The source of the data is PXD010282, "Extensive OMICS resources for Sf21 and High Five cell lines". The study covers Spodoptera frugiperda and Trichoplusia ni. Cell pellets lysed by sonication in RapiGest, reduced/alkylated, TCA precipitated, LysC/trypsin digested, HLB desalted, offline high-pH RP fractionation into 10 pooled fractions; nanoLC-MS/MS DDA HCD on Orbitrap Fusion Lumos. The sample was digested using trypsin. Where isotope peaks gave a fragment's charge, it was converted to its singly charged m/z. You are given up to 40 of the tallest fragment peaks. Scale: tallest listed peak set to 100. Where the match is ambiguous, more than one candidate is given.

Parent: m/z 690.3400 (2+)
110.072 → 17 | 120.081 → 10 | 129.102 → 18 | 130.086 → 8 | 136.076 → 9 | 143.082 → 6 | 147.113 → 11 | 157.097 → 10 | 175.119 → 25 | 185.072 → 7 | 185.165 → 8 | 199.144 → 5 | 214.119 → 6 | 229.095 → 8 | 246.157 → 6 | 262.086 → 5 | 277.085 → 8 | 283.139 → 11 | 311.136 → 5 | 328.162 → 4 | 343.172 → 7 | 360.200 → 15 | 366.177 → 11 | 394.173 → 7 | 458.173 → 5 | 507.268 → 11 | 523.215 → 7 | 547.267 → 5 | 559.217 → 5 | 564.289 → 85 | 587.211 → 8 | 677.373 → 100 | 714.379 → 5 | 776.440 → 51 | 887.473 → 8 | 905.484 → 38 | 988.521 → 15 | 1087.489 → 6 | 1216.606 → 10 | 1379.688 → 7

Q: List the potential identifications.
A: VGGNM(+15.99)EVLGFNAR
How sure: 99%

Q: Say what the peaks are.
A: 175.119 = y_1, 246.157 = y_2, 360.200 = y_3, 507.268 = y_4, 564.289 = y_5, 677.373 = y_6, 776.440 = y_7, 905.484 = y_8, 157.097 = b_2, 214.119 = b_3, 328.162 = b_4, 343.172 = y_3-NH3, 547.267 = y_5-NH3, 887.473 = y_8-H2O, 988.521 = y_9-CH4SO, 1216.606 = y_12-CH4SO, 311.136 = b_4-NH3, 458.173 = b_5-NH3, 587.211 = b_6-NH3, 129.102 = a_2, 229.095 = GGN internal, 262.086 = NM(+15.99) internal, 277.085 = M(+15.99)E internal, 120.081 = Imm-F

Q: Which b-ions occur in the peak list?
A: b2, b3 and b4.

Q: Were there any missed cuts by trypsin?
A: Zero.

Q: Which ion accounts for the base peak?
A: m/z 677.373 is labelled y_6, which refers to the last 6 residues (LGFNAR), charge 1+.